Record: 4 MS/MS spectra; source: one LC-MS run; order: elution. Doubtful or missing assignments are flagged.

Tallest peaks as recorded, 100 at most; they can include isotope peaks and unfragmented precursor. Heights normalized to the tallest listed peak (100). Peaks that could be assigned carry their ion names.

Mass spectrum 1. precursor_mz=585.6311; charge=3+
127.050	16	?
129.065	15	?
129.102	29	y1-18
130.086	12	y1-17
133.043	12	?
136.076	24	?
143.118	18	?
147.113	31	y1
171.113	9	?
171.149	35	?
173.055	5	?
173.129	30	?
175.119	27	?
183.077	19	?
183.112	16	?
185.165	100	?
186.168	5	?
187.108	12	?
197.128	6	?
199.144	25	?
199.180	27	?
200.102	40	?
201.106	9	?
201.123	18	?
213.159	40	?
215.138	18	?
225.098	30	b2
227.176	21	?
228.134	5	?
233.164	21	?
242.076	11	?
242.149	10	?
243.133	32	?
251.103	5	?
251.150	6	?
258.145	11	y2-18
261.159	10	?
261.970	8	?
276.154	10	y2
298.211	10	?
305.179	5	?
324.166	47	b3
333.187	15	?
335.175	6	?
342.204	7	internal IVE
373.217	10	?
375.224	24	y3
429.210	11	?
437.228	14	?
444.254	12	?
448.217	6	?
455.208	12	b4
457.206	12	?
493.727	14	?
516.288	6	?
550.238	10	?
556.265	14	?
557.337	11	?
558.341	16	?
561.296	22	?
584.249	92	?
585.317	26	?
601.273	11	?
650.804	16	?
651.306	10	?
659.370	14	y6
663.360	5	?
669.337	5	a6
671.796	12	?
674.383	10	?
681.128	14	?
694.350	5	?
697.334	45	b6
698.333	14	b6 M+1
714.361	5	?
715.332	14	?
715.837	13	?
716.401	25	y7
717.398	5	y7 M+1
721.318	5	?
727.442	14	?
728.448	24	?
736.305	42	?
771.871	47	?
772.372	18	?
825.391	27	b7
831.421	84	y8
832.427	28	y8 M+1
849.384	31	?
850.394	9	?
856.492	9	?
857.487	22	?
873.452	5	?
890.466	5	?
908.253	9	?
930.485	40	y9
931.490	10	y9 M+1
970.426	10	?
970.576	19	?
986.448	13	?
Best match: SHVMEIQVN[Deamidated]GGNIVEK
Posterior probability: 90%
Cleavages seen: 11 of 15; Observed mass: 1753.871 Da

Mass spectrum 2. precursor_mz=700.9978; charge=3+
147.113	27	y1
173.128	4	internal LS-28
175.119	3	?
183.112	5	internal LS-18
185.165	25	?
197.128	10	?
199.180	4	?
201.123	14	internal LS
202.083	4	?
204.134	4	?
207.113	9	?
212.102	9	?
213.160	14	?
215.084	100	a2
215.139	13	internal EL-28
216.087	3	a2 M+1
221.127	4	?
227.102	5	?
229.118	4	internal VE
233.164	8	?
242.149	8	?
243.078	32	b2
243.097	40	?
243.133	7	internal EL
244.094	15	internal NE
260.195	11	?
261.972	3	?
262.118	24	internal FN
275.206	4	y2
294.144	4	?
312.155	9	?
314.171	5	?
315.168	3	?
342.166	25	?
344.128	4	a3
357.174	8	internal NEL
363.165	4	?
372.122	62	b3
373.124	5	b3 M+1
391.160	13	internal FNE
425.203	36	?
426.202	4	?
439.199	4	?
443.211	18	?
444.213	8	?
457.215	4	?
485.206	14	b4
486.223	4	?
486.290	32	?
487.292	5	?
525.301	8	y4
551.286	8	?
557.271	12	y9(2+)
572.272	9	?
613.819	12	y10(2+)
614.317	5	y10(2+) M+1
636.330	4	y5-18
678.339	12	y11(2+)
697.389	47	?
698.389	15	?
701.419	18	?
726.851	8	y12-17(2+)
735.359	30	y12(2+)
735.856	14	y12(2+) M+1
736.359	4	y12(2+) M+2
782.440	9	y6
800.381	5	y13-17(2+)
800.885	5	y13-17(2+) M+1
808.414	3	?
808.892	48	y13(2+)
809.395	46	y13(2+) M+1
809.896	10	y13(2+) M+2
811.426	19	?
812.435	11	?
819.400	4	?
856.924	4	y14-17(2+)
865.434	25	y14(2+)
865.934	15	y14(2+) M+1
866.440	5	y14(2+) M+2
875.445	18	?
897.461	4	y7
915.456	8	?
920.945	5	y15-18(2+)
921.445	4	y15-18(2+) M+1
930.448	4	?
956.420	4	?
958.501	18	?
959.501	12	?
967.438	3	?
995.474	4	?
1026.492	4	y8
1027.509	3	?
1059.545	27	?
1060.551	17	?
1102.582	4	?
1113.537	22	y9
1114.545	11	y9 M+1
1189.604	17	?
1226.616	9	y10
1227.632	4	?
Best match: C[Pyro-carbamidomethyl]VELFNELSEDKESYKK
Posterior probability: 75%
Observed mass: 2099.972 Da

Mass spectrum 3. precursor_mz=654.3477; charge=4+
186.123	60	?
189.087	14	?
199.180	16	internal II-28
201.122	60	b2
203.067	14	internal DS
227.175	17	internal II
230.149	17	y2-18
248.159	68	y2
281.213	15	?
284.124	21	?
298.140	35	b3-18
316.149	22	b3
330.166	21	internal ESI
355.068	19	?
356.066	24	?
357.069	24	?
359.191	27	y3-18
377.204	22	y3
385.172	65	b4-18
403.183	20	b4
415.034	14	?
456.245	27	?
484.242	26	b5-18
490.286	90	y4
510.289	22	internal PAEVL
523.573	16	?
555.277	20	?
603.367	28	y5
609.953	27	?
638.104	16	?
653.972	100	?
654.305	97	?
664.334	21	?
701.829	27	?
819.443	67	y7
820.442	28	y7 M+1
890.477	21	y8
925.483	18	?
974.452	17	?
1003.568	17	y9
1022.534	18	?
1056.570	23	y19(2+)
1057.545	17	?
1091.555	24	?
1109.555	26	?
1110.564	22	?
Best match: SLDSVPAEVLVHFESIASEIIETK selected as M+1
Posterior probability: 90%
Cleavages seen: 11 of 23; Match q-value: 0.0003; Observed mass: 2613.362 Da (M+1 peak)

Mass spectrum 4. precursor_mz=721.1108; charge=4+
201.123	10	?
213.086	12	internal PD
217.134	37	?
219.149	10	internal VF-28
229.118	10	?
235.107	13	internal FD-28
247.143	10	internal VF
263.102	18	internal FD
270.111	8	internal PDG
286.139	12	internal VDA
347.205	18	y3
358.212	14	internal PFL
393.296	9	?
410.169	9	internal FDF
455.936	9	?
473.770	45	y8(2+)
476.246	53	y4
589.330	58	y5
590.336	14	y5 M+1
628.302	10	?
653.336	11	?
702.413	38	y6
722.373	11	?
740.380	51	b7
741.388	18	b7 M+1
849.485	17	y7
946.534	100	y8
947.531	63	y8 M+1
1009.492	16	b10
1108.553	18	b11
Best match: SPALEELPDGVFDFVDAMPFLIEATR selected as M+2
Posterior probability: 90%
Cleavages seen: 9 of 25; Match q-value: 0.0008; Observed mass: 2880.414 Da (M+2 peak)

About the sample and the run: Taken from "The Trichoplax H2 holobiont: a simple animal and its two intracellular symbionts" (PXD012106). The sample was prepared from Trichoplax sp. H2. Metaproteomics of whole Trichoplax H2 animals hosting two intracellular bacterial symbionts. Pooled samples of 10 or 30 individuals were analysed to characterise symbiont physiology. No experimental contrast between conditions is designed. Recorded for this sample: material: whole animals. The peptides result from digestion with trypsin. The fragmentation method was HCD, and the measurements were made on Q Exactive.